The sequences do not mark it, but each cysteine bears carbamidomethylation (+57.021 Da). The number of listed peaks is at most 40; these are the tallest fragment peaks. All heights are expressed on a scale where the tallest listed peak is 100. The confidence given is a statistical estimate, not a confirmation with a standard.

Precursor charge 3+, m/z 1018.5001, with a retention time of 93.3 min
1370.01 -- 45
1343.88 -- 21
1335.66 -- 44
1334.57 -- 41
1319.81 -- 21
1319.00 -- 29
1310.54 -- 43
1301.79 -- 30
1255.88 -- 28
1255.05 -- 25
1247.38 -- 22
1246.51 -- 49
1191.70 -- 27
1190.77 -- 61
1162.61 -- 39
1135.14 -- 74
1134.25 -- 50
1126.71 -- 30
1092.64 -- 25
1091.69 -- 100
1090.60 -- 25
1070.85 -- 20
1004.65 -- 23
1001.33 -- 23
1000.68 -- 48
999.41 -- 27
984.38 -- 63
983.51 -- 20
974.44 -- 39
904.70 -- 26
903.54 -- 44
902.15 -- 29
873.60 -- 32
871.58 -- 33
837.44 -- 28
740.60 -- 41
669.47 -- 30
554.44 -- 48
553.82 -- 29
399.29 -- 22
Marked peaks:
399.29 → b(4)-H2O
554.44 → y(5)
669.47 → y(6)
740.60 → y(7)
873.60 → b(8)
903.54 → y(8)
904.70 → y(8) isotope
974.44 → b(9)
983.51 → y(18)++
1004.65 → y(9)
1090.60 → y(20)++
1091.69 → y(10)
1092.64 → y(10) isotope
1134.25 → y(21)++
1162.61 → y(11)
1190.77 → y(22)++
1255.05 → y(23)++
1319.00 → y(24)++
1334.57 → y(13)
First choice: TDVTQQLSTLFQDKLGDASTYADGVHNK with an M+1 precursor (prob. 0.55); or TDVTQQ(deam)LSTLFQDKLGDASTYADGVHNK (prob. 0.20); or TDVTQ(deam)QLSTLFQDKLGDASTYADGVHNK (prob. 0.10); or other (prob. 0.15)
Protein match: Apolipoprotein A-IV (Apoa4, P06728)

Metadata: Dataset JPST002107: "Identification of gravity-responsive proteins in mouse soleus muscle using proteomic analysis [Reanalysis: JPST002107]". Sample origin: Mus musculus. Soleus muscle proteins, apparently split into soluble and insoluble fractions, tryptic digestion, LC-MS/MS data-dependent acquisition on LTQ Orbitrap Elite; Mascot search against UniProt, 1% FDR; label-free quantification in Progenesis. Protein cleavage by trypsin. Peptides were fragmented with CID and the spectra were recorded on LTQ Orbitrap Elite. Fragment tolerance: 0.5 m/z.